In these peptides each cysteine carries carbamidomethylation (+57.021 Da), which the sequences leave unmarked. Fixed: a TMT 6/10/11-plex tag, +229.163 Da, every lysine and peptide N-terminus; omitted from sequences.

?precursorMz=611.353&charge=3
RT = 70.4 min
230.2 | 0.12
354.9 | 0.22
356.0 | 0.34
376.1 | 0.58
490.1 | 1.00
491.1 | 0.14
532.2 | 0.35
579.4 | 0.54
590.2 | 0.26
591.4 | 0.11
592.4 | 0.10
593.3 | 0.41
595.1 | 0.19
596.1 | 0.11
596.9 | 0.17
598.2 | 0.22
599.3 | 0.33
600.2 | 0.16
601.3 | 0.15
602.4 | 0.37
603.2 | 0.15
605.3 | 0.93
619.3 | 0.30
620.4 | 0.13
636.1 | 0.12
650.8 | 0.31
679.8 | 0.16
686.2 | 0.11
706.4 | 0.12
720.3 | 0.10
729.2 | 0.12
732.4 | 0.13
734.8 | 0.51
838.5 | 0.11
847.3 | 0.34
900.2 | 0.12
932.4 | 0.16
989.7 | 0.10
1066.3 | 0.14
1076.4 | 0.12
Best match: QGYQLIGSHSGVK
Estimated confidence: 99%
Modified residues: only the fixed ones
Calculated mass: 1831.0358 Da
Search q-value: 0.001
Measured neutral mass: 1831.037 Da
Order taken from the database: Q1-Q4, G7-S8
Peak annotations:
| m/z | ion |
|---|---|
| 376.1 | y1 |
| 532.2 | y3 |
| 619.3 | y4 |
| 900.2 | y7 |
| 706.4 | b4 |
| 932.4 | b6 |
| 1076.4 | b8 |
| 650.8 | b10++ |
| 679.8 | b11++ |
| 605.3 | prec-H2O+++ |
| 620.4 | y4 isotope |

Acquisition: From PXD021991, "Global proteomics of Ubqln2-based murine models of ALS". The study covers Homo sapiens and Mus musculus. Proteins were cut into peptides with trypsin. Acquired with CID fragmentation. MS2 resolution: low (0.5 m/z tolerance).